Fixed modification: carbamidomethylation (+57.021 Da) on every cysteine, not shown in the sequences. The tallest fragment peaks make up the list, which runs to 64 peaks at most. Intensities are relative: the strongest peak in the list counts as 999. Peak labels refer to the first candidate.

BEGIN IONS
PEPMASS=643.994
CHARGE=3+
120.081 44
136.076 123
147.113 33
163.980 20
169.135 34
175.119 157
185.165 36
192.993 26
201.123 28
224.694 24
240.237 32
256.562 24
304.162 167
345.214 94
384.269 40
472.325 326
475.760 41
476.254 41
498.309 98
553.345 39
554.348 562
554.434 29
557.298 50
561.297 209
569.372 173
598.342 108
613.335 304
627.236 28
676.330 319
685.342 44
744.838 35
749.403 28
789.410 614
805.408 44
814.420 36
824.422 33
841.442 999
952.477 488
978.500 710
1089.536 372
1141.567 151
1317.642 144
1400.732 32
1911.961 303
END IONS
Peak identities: immonium Y (136.076), y1+ (175.119), y2+ (304.162), b4+ (498.309), y4+ (561.297), b5+ (613.335), y5+ (676.330), b11++ (685.342), y6+ (789.410), b13-NH3++ (805.408), b7-NH3+ (824.422), b7+ (841.442), y7+ (952.477), b8+ (978.500), y8+ (1089.536), b9+ (1141.567), y10+ (1317.642)
Possible peptides:
#1 RIIDDLDHYIDKEER (0.99)
Modified residues: none
Monoisotopic mass: 1928.9592 Da
Share of listed intensity explained: 69%
Backbone bonds with an ion: 9 of 14
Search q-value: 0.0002
Observed mass: 1928.960 Da

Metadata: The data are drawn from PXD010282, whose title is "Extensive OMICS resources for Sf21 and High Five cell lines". The study's record names Spodoptera frugiperda and Trichoplusia ni. The sample: strain: High Five; material: cells; extract: tryptic peptides, high pH reversed-phase prefractionated; method: MaxQuant Andromeda peak list, HCD FTMS. Proteolytic enzyme: trypsin. The peak lists were processed by MaxQuant, which moves fragments of known charge to their 1+ m/z.